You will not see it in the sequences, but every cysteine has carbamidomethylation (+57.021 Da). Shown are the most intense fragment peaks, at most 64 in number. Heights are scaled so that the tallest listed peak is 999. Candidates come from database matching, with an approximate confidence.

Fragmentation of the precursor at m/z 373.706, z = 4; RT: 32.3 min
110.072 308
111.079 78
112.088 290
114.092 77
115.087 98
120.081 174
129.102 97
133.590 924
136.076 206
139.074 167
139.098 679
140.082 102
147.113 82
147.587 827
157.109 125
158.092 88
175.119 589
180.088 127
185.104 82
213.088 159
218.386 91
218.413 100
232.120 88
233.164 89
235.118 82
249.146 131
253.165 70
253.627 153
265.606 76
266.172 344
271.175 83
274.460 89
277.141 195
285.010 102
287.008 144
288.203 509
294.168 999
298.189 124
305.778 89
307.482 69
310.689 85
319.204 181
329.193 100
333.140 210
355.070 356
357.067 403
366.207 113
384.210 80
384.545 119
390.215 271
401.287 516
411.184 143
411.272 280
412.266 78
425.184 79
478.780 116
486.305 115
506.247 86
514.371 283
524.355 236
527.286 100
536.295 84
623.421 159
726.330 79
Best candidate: unidentified

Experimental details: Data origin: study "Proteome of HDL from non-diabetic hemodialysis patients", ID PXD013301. The material is from Homo sapiens. Recorded for this sample: material: HDL from plasma; clinical group: hemodialysis, non-diabetic. The protease used was trypsin. Spectrometer: Q Exactive.